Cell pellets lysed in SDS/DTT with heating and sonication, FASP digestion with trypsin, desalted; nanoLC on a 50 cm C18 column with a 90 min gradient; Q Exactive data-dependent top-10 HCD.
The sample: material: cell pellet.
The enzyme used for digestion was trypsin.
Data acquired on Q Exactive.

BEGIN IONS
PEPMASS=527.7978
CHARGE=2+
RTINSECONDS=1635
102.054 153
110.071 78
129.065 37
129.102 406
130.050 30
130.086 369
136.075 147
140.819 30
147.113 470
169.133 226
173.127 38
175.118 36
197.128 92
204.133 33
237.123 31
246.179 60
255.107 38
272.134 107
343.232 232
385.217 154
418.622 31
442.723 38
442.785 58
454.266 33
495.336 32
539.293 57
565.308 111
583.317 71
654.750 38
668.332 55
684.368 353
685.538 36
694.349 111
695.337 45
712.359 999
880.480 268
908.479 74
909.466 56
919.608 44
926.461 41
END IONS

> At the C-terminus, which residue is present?
That is lysine (K).

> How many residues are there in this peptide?
Length: 9 residues.

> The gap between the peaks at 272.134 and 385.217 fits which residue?
The gap equals 113.083 and corresponds to leucine or isoleucine (L/I), which has a residue mass of 113.084.

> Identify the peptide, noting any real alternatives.
RDLPTEPVK
Confidence: confident

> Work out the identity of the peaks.
- 102.054: immonium E
- 129.102: y1-H2O
- 130.086: y1-NH3
- 147.113: y1
- 169.133: internal PV-CO
- 197.128: internal PV
- 246.179: y2
- 255.107: b2-NH3
- 272.134: b2
- 343.232: y3
- 385.217: b3
- 454.266: y4-H2O
- 565.308: b5-H2O
- 583.317: b5
- 684.368: a6
- 694.349: b6-H2O
- 695.337: b6-NH3
- 712.359: b6
- 880.480: y8-H2O
- 908.479: b8

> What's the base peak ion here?
Ion: b6. m/z: 712.359. Corresponds to the first 6 residues (RDLPTE), charge 1+.

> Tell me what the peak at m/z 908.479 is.
The annotation at m/z 908.479 is b8, which stands for the first 8 residues (RDLPTEPV), charge 1+.